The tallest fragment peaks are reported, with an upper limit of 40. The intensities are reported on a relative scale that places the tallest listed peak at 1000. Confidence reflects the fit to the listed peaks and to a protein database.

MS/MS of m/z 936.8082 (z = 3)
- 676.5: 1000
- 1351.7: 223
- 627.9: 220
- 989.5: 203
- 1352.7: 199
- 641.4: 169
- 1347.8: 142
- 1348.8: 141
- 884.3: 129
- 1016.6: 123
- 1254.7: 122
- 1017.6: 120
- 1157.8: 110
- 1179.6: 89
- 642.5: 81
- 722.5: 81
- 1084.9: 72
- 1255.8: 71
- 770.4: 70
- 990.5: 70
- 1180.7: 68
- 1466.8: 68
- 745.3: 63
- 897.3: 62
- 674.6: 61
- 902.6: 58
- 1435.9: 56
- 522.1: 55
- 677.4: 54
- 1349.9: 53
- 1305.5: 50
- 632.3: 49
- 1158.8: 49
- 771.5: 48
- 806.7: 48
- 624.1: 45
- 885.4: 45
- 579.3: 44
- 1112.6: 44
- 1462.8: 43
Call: QAEANKPYGGIC(pam)ASPAYVFEPNGLLK
Match probability: 35%
Other candidates: other 65%
Annotated peaks:
641.4 y6
674.6 y12++
722.5 b14-H2O++ or b7-NH3
770.4 y7
884.3 b8-H2O
902.6 b8
1016.6 y9 or b10
1112.6 b11-NH3
1179.6 y10
1180.7 y10 M+1
1347.8 y12
1348.8 y12 M+1

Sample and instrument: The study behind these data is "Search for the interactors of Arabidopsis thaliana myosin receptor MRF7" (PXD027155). The sample material stems from Arabidopsis thaliana. Experimental condition: strain: Col-0; material: whole seedlings; genotype: overexpression of GFP-MRF7; treatment: GFP-Trap pull-down; time: 2 weeks; medium: half-strength MS agar; extract: GFP-Trap co-immunoprecipitate, in-gel trypsin digest. Digestion protease: trypsin. Note that the data were acquired on LTQ Orbitrap Velos with CID fragmentation. Fragment tolerance: 0.5 m/z.